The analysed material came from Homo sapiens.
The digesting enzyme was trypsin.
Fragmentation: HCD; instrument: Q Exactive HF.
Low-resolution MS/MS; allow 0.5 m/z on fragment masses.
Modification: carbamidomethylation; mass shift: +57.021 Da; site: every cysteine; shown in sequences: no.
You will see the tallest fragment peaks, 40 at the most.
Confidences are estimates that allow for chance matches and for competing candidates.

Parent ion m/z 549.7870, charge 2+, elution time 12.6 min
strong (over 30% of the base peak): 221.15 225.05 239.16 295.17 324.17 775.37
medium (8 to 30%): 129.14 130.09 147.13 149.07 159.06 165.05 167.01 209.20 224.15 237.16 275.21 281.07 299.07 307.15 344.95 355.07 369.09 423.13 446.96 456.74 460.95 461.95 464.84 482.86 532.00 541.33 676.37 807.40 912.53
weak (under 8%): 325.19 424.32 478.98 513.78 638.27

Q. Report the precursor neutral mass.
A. That works out to 1097.559 Da: (m/z − 1.00728) × 2.

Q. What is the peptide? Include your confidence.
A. WHVANTDKK - 99%

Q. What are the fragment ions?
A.
147.13 → y1
275.21 → y2
676.37 → y6
775.37 → y7
912.53 → y8
456.74 → y8(2+)
324.17 → b2
423.13 → b3
129.14 → y1-18
307.15 → b2-17
807.40 → b7-17
424.32 → b3+i

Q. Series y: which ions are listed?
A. y1, y2, y6, y7 and y8.

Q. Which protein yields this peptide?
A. Transaldolase (TALDO1, P37837), residues 196 to 204.

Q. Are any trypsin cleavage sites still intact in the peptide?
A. Yes; the enzyme missed 1, after K8.

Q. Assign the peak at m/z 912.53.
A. The ion y8 accounts for m/z 912.53: the last 8 residues (HVANTDKK), charge 1+.